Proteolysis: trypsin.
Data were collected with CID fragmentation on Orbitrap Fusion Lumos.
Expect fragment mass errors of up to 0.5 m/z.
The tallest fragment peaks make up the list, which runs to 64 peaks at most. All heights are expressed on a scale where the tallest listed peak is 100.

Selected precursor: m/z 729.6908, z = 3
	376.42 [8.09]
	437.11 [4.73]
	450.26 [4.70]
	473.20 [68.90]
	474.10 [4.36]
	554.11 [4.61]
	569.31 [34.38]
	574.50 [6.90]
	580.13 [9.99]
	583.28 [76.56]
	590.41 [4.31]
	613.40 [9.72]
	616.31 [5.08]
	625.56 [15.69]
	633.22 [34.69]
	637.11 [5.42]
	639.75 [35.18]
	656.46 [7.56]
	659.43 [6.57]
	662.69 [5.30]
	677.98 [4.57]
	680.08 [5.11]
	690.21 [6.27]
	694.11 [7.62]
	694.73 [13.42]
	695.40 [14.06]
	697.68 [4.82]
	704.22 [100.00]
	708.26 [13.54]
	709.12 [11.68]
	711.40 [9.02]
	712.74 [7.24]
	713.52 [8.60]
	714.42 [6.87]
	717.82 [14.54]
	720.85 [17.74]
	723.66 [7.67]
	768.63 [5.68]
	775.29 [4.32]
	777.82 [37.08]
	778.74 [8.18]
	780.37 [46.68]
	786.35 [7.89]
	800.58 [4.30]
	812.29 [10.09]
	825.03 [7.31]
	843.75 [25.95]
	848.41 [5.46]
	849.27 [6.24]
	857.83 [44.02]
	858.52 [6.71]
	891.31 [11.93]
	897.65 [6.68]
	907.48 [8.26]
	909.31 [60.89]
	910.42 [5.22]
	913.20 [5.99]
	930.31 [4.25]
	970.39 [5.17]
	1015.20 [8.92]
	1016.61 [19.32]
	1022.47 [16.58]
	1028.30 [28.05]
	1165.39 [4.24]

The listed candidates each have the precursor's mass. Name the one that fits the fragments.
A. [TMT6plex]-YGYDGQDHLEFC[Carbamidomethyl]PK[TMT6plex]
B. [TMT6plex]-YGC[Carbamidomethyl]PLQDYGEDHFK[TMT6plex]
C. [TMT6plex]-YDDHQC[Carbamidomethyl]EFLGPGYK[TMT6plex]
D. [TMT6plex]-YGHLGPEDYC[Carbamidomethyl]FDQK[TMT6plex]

Candidate A, [TMT6plex]-YGYDGQDHLEFC[Carbamidomethyl]PK[TMT6plex]. Matched fragment ions of the b and y series: 18 for A, 4 for B, 5 for C and 5 for D.

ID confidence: 0.99
Annotated peaks:
473.20 → y2
633.22 → y3
780.37 → y4
909.31 → y5
1022.47 → y6
450.26 → b2
913.20 → b6
1028.30 → b7
1165.39 → b8
583.28 → b8++
639.75 → b9++
704.22 → b10++
777.82 → b11++
857.83 → b12++
616.31 → y3-NH3
891.31 → y5-H2O
695.40 → b10-H2O++
580.13 → y7++ or y12+++
474.10 → y2 M+1
910.42 → y5 M+1